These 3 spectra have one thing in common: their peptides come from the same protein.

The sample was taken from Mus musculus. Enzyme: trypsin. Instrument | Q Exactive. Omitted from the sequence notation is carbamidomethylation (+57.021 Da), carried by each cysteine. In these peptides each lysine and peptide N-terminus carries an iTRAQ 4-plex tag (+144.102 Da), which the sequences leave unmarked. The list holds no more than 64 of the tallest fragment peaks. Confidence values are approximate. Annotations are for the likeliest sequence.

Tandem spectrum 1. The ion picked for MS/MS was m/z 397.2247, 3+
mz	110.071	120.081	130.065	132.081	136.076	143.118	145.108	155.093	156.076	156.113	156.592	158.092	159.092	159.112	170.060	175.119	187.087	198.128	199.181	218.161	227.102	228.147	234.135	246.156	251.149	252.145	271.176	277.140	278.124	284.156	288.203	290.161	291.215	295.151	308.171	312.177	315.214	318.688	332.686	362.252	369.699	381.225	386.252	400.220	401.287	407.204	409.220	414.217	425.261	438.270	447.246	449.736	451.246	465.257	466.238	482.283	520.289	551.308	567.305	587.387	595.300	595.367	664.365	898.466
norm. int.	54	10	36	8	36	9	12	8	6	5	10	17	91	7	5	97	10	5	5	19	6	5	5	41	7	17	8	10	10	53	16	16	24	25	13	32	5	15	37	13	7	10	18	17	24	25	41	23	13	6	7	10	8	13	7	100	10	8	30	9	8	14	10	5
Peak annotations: y1 +R 175.119; y2 +H 312.177; y2 2+ 156.592; y3 +L 425.261; y4 +G 482.283; y5 +I 595.367; b1 +T 246.156; b2 +Y 409.220; b3 +W 595.300; y1-NH3 158.092; y2-NH3 295.151; y4-NH3 465.257; a1 218.161; a2 381.225; a3 567.305; internal LH 251.149; internal GLH 308.171; immonium H 110.071; immonium Y 136.076; immonium W 159.092; intact tag 145.108
Likeliest peptide: TYWIGLHR (prob. 0.99)

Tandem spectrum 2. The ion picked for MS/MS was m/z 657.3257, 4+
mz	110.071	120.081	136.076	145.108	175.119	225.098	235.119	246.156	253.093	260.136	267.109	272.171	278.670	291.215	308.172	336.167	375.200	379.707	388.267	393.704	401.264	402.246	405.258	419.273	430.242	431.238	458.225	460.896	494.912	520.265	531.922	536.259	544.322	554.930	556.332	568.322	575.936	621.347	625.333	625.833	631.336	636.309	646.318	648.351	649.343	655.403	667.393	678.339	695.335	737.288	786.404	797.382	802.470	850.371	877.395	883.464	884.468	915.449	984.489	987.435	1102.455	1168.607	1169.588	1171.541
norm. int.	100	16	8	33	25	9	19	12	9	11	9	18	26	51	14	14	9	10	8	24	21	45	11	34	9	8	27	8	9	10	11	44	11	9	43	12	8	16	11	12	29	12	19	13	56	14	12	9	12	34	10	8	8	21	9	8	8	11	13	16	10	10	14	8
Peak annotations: y1 +K 291.215; y2 +Q 419.273; y3 +H 556.332; y3 2+ 278.670; y4 +V 655.403; y5 +F 802.470; y10 2+ 678.339; b1 +Y 308.172; b3 +NN 536.259; b4 +L 649.343; b5 +H 786.404; b5 2+ 393.704; b6 +E 915.449; b6 2+ 458.225; b9 2+ +IQD 636.309; b12 2+ +HGQ 797.382; b12 3+ 531.922; b13 2+ +C 877.395; y2-H2O 401.264; y2-NH3 402.246; b4-H2O 631.336; a4 621.347; internal DH-CO 225.098; internal DH 253.093; internal HE 267.109; immonium H 110.071; immonium F 120.081; immonium Y 136.076; intact tag 145.108
Likeliest peptide: YNNLHEIQDHGQCAFVHQK (prob. 0.99)

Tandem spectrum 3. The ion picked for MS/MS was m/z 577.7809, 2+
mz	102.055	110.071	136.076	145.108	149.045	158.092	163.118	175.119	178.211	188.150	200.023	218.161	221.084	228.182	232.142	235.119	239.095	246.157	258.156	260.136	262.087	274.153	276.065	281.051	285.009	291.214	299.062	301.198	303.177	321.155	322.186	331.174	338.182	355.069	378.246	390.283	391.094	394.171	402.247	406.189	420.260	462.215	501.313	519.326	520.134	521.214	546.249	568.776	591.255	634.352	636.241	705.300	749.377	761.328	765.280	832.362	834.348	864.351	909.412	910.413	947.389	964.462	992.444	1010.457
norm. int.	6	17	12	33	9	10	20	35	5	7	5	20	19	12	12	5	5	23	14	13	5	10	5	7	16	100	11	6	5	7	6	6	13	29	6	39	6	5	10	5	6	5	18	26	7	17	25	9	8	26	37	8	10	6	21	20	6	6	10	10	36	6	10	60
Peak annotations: y1 +K 291.214; y2 +V 390.283; y3 +E 519.326; y4 +D 634.352; y5 +D 749.377; y6 +C 909.412; b1 +T 246.157; b2 +C 406.189; b3 +D 521.214; b4 +D 636.241; b5 +E 765.280; b6 +V 864.351; y3-H2O 501.313; a1 218.161; parent-H2O 2+ 568.776; internal CDD 391.094; internal CDDE 520.134; immonium E 102.055; intact tag 145.108; y6 isotope 910.413
Likeliest peptide: TCDDEVK (prob. 0.99)

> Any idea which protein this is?
C-type lectin domain family 2, member m (Clec2m, Q8C634).

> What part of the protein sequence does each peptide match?
TCDDEVK (63-69), TYWIGLHR (127-134), YNNLHEIQDHGQCAFVHQK (149-167).

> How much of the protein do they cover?
Of 189 residues, they cover 34 (18%).